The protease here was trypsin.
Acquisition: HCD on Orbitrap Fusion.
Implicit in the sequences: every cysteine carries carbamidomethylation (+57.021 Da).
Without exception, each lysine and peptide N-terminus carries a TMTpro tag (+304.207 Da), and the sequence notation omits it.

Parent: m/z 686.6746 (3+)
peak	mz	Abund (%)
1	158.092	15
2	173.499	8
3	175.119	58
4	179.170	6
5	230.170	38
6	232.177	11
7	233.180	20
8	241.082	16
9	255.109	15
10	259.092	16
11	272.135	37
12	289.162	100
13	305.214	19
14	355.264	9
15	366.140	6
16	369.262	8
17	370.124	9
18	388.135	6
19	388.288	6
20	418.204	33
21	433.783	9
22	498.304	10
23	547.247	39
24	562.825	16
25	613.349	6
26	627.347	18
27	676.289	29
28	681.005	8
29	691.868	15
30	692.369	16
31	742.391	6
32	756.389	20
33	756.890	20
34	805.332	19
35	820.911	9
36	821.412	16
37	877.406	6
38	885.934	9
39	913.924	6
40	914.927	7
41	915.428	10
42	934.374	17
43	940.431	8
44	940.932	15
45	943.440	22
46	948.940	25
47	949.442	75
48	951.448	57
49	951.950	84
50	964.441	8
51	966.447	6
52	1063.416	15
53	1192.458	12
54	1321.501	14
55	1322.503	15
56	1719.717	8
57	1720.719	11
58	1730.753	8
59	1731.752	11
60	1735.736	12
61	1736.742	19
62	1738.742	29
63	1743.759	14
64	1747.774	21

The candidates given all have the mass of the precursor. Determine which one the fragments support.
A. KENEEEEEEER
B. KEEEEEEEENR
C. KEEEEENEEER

Candidate B, KEEEEEEEENR.

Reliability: confident
What each peak is: 175.119 y1, 289.162 y2, 418.204 y3, 547.247 y4, 676.289 y5, 805.332 y6, 934.374 y7, 1063.416 y8, 1192.458 y9, 1321.501 y10, 369.262 b1^2, 433.783 b2^2, 498.304 b3^2, 562.825 b4^2, 627.347 b5^2, 691.868 b6^2, 756.389 b7^2, 820.911 b8^2, 158.092 y1-NH3, 272.135 y2-NH3, 681.005 precursor-NH3^3, 241.082 int EE-H2O, 259.092 int EE, 370.124 int EEE-H2O, 388.135 int EEE, 305.214 whole tag, 692.369 b6^2 13C, 756.890 b7^2 13C, 821.412 b8^2 13C, 1322.503 y10 13C